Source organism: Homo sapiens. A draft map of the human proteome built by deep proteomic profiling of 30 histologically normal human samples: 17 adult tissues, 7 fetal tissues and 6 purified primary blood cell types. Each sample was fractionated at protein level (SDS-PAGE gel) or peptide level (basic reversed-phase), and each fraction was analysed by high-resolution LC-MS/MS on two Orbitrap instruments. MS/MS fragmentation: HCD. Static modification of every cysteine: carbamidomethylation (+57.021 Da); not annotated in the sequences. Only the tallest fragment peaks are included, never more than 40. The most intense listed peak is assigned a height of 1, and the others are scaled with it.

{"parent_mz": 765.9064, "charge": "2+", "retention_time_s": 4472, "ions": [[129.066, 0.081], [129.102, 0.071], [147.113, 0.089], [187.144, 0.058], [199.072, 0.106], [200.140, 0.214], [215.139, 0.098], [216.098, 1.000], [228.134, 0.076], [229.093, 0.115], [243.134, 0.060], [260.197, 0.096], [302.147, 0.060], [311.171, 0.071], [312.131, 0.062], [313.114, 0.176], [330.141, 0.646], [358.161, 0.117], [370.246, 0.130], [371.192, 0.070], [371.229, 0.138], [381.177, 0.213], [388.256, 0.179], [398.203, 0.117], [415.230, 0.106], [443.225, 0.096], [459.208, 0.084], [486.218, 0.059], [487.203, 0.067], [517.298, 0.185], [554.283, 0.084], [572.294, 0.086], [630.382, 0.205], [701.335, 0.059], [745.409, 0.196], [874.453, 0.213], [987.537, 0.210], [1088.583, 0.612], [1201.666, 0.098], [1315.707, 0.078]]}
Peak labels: 147.113 (y(1)), 260.197 (y(2)), 388.256 (y(3)), 517.298 (y(4)), 630.382 (y(5)), 745.409 (y(6)), 874.453 (y(7)), 987.537 (y(8)), 1088.583 (y(9)), 1201.666 (y(10)), 1315.707 (y(11)), 216.098 (b(2)), 330.141 (b(3)), 443.225 (b(4)), 129.102 (y(1)-18), 370.246 (y(3)-18), 371.229 (y(3)-17), 199.072 (b(2)-17), 312.131 (b(3)-18), 313.114 (b(3)-17), 302.147 (a(3)), 415.230 (a(4)), 187.144 (internal-IT-28), 200.140 (internal-NI-28), 215.139 (internal-IT), 228.134 (internal-NI), 229.093 (internal-NN), 243.134 (internal-LE), 358.161 (internal-LED), 371.192 (internal-LEQ), 459.208 (internal-TLED), 486.218 (internal-DLEQ), 487.203 (internal-EDLE)
First choice: TNNITLEDLEQLK
Estimated confidence: firm
Formula: C65H111N17O25; Calculated monoisotopic mass: 1529.7937 Da; Mass error: +3.0 ppm; Matched intensity: 89%; Species: Homo sapiens; Observed mass: 1529.798 Da; Residues the ladder does not order: T1-N2